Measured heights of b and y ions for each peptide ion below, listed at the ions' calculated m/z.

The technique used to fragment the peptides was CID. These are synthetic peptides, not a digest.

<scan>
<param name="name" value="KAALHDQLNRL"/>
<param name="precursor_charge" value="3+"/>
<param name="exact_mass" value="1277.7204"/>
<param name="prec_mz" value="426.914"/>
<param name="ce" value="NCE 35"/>
<mz>132.102 136.092 200.139 201.627 258.169 261.163 271.176 288.203 322.198 382.706 402.246 448.241 496.270 504.783 515.330 521.319 540.301 636.346 643.389 758.416 764.405 877.489 895.474 991.532 1008.559 1079.596</mz>
<I>1 1 1 1 1 9 1 3 5 11 32 28 3 25 52 11 100 7 37 33 1 1 5 1 1 1</I>
<label>"y1" "b3²⁺" "b2" "y3²⁺" "y4²⁺" "b5²⁺" "b3" "y2" "y5²⁺" "b7²⁺" "y3" "y7²⁺" "b9²⁺" "y8²⁺" "y4" "b5" "y9²⁺" "b6" "y5" "y6" "b7" "b8" "y7" "b9" "y8" "y9"</label>
</scan>

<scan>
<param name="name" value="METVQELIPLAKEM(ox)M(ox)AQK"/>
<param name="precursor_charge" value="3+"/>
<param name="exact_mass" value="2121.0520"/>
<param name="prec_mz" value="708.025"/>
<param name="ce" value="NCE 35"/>
<mz>247.126 261.090 275.171 346.208 362.138 385.165 449.212 461.206 484.731 493.244 541.273 589.799 640.279 646.341 677.376 702.883 718.308 767.404 769.322 815.415 831.392 831.434 880.968 897.417 924.451 931.492 944.476 968.454 988.481 996.013 1041.529 1081.538 1154.613 1178.591 1225.650 1291.675 1533.802</mz>
<I>1 10 1 1 5 1 2 3 2 1 1 28 2 18 6 1 1 34 4 1 72 72 25 3 2 100 4 2 3 18 1 1 1 3 1 1 1</I>
<label>"y4²⁺" "b2" "y2" "y3" "b3" "y6²⁺" "y7²⁺" "b4" "y8²⁺" "y4" "y9²⁺" "y10²⁺" "y5" "y11²⁺" "b12²⁺" "y12²⁺" "b6" "y13²⁺" "y6" "b14²⁺" "b7" "y14²⁺" "y15²⁺" "y7" "b16²⁺" "y16²⁺" "b8" "y8" "b17²⁺" "y17²⁺" "b9" "y9" "b10" "y10" "b11" "y11" "y13"</label>
</scan>

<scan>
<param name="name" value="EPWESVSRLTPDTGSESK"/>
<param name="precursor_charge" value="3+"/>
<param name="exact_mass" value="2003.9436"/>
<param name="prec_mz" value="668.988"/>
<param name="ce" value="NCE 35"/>
<mz>227.103 234.145 254.124 362.161 363.187 410.688 413.182 450.219 461.212 486.233 507.241 517.754 542.225 542.775 595.804 608.289 629.257 639.320 688.854 699.338 723.316 728.325 732.370 749.862 778.373 796.892 815.357 820.368 886.410 889.931 921.416 929.926 971.458 1034.500 1084.542 1185.590</mz>
<I>1 3 1 1 1 28 1 2 6 1 4 1 2 2 4 6 1 13 7 2 4 1 14 4 5 8 1 100 4 7 10 5 1 3 1 1</I>
<label>"b2" "y2" "y5²⁺" "y7²⁺" "y3" "y8²⁺" "b3" "y4" "y9²⁺" "b8²⁺" "y5" "y10²⁺" "b4" "b9²⁺" "y11²⁺" "y6" "b5" "y12²⁺" "y13²⁺" "b12²⁺" "y7" "b6" "y14²⁺" "b13²⁺" "b14²⁺" "y15²⁺" "b7" "y8" "b16²⁺" "y16²⁺" "y9" "b17²⁺" "b8" "y10" "b9" "b10"</label>
</scan>

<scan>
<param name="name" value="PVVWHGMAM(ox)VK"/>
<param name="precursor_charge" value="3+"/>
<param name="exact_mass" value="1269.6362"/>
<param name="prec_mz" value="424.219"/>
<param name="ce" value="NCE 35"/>
<mz>147.113 197.112 197.128 232.631 246.181 296.197 298.151 310.171 326.661 338.682 393.217 395.191 404.202 464.254 482.276 488.231 513.238 537.765 562.773 587.299 595.294 619.335 652.316 676.357 789.375 807.397 878.434 975.454 1025.470</mz>
<I>1 11 11 1 1 24 1 18 1 8 1 18 3 5 1 14 7 100 1 41 5 1 23 1 5 1 1 1 1</I>
<label>"y1" "y3²⁺" "b2" "y4²⁺" "y2" "b3" "y5²⁺" "b5²⁺" "y6²⁺" "b6²⁺" "y3" "y7²⁺" "b7²⁺" "y4" "b4" "y8²⁺" "b9²⁺" "y9²⁺" "b10²⁺" "y10²⁺" "y5" "b5" "y6" "b6" "y7" "b7" "b8" "y8" "b9"</label>
</scan>

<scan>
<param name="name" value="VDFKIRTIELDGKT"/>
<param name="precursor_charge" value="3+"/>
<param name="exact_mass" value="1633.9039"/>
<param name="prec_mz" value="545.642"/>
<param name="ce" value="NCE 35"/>
<mz>215.103 248.160 267.150 302.179 305.182 331.671 362.171 380.229 388.213 420.209 430.753 487.295 490.266 516.788 551.816 573.330 603.350 608.358 637.377 662.336 665.872 694.383 710.912 758.430 759.451 768.425 775.420 860.499 876.467 973.583 1032.568 1102.625 1145.652 1215.710 1330.737 1387.758</mz>
<I>11 1 1 1 27 1 3 9 1 3 2 13 2 8 5 22 3 11 24 8 92 16 37 100 27 14 1 1 1 3 1 2 1 1 1 1</I>
<label>"b2" "y2" "y5²⁺" "b5²⁺" "y3" "y6²⁺" "b3" "b6²⁺" "y7²⁺" "y4" "b7²⁺" "b8²⁺" "b4" "y9²⁺" "b9²⁺" "y10²⁺" "b5" "b10²⁺" "y11²⁺" "y6" "b11²⁺" "b12²⁺" "y12²⁺" "b13²⁺" "b6" "y13²⁺" "y7" "b7" "y8" "b8" "y9" "b9" "y10" "b10" "b11" "b12"</label>
</scan>

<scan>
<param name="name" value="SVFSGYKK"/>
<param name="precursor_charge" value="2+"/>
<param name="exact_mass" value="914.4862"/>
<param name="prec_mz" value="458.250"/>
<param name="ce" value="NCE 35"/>
<mz>147.113 187.108 248.150 275.208 291.666 334.176 365.200 385.198 414.734 421.208 438.271 478.230 495.293 582.325 641.293 729.393 769.388 828.461</mz>
<I>2 17 1 1 1 5 46 1 5 3 2 1 11 28 6 100 3 1</I>
<label>"y1" "b2" "y4²⁺" "y2" "y5²⁺" "b3" "y6²⁺" "b7²⁺" "y7²⁺" "b4" "y3" "b5" "y4" "y5" "b6" "y6" "b7" "y7"</label>
</scan>

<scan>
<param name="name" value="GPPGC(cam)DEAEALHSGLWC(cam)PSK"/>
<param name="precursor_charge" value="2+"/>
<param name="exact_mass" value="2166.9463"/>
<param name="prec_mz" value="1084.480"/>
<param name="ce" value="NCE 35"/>
<mz>309.156 331.198 469.186 491.228 584.213 617.761 628.316 677.308 689.788 713.256 728.356 746.330 784.293 790.392 792.877 839.370 847.413 913.336 919.385 930.406 934.445 958.917 984.373 1007.443 1071.504 1097.457 1184.588 1234.516 1255.625 1321.548 1378.569 1384.668 1455.705 1491.653 1584.748 1677.733 1699.774 1837.763 1916.827</mz>
<I>1 14 4 21 11 1 1 19 1 6 1 1 10 6 2 2 21 17 8 5 55 3 14 100 67 9 37 49 49 22 7 19 22 22 23 33 9 39 16</I>
<label>"b4" "y3" "b5" "y4" "b6" "b12²⁺" "y11²⁺" "y5" "b14²⁺" "b7" "y13²⁺" "b15²⁺" "b8" "y6" "y14²⁺" "b16²⁺" "y7" "b9" "b17²⁺" "y16²⁺" "y8" "y17²⁺" "b10" "y18²⁺" "y9" "b11" "y10" "b12" "y11" "b13" "b14" "y12" "y13" "b15" "y14" "b16" "y15" "b17" "y17"</label>
</scan>